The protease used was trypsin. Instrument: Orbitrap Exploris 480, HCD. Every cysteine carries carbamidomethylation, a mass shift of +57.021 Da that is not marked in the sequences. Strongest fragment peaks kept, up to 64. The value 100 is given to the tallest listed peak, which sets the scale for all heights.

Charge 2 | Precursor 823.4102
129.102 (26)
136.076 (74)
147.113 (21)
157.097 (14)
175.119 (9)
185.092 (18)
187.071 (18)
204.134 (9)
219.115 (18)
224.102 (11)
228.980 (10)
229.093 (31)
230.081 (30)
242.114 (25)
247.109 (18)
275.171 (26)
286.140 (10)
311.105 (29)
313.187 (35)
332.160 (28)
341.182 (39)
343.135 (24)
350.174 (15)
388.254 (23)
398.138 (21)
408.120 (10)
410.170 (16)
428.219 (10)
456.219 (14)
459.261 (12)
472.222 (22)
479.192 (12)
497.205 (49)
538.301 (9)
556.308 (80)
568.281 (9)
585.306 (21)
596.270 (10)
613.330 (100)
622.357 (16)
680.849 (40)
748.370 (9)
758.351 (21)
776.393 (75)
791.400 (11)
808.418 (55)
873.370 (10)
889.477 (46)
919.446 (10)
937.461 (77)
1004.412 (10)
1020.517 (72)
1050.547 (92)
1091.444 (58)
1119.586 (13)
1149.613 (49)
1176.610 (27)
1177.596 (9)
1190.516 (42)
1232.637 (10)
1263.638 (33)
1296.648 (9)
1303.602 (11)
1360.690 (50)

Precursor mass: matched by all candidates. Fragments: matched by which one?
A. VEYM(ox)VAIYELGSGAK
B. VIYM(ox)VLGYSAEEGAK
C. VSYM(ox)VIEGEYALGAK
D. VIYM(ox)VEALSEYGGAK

C (VSYM(ox)VIEGEYALGAK). b and y ions matched to peaks: 2 for A, 2 for B, 12 for C and 2 for D.

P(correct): 0.99
Ion assignments:
147.113,y1
275.171,y3
388.254,y4
622.357,y6
808.418,y8
937.461,y9
1050.547,y10
1149.613,y11
1296.648,y12
350.174,b3
497.205,b4
596.270,b5
129.102,y1-H2O
919.446,y9-H2O
332.160,b3-H2O
479.192,b4-H2O
568.281,a5
313.187,internal ALGA
398.138,internal SYM(ox)
136.076,imm(Y)